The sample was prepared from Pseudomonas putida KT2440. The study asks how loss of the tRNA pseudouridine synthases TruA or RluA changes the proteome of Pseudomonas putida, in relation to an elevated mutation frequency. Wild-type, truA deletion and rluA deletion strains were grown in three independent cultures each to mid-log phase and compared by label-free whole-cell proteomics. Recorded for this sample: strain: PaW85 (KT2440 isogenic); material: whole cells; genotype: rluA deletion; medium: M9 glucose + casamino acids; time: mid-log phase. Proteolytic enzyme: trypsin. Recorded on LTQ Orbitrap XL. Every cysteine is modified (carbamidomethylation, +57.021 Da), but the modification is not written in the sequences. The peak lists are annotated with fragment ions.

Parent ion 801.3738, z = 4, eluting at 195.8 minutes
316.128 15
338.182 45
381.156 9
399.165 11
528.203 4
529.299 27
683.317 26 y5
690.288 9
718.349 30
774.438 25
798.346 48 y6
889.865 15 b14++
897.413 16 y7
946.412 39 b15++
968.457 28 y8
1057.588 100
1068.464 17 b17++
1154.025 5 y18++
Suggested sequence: DDQSLAEHCRDWHQLPFVAVDTEFMR
Posterior probability: 90%
Modifications: only the fixed ones
Formula: C139H204N40O44S2
Calculated monoisotopic mass: 3201.4397 Da
Precursor error: +8.2 ppm
Share of listed intensity explained: 41%
Bond coverage: 8 of 25
Source protein: Ribonuclease D (rnd, Q88E75)
Position in protein: 10-35
Neutral mass: 3201.466 Da